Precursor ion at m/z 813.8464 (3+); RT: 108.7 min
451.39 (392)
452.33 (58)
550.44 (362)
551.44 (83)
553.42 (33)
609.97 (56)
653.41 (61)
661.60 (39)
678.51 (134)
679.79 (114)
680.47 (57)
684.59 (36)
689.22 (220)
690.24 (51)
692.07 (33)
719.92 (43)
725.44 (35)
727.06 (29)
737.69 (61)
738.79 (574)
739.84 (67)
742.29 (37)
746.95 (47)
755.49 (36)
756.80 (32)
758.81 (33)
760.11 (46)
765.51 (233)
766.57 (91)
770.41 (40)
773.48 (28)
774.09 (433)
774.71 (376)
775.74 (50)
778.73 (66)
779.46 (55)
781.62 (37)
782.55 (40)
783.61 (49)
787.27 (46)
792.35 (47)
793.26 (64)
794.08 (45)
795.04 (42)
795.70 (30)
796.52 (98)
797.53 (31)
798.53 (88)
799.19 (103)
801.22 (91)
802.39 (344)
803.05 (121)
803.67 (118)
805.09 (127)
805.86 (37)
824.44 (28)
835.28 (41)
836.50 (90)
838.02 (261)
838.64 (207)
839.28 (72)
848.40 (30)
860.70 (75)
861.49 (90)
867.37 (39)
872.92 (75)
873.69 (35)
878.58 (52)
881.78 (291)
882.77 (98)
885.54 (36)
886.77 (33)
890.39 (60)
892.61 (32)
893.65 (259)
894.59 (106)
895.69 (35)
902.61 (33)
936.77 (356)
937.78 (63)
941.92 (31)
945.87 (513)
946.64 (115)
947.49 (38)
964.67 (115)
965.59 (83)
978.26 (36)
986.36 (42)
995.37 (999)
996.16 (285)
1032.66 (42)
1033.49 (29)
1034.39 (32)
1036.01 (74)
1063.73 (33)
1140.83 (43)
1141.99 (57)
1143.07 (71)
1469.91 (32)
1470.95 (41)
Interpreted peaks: 451.39 y1 | 452.33 y1 isotope | 550.44 y2 | 551.44 y2 isotope | 678.51 y3 | 689.22 b8^2+ | 737.69 b1 | 738.79 b9^2+ | 765.51 y4 | 766.57 y4 isotope | 774.09 b10^2+ | 802.39 b11^2+ | 803.67 y14^2+ | 836.50 y5 | 838.02 b12^2+ | 881.78 b13^2+ | 893.65 y6 | 894.59 y6 isotope | 936.77 b14-H2O^2+ | 945.87 b14^2+ | 964.67 y7 | 965.59 y7 isotope | 995.37 b15^2+ | 1063.73 y8
Possible sequences:
1. (tmtpro)-K(tmtpro)PTVALSAVAGASQVK(tmtpro)	high
Mods: a TMTpro tag on the N-terminus, a TMTpro tag on K1 and a TMTpro tag on K16
Calculated monoisotopic mass: 2438.5042 Da
Bonds covered: 10 of 15
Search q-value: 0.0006
From protein: GATOR2 complex protein WDR59 (WDR59, Q6PJI9)
Precursor neutral mass: 2438.517 Da
Residues the ladder does not order: T3-A8

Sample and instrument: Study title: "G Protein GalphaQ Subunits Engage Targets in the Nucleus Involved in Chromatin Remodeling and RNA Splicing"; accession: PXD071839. The material is from Homo sapiens. The proteins were cleaved with trypsin. Spectra were recorded on Orbitrap Fusion using CID fragmentation. Fragments were measured at unit resolution, so match them within 0.5 m/z.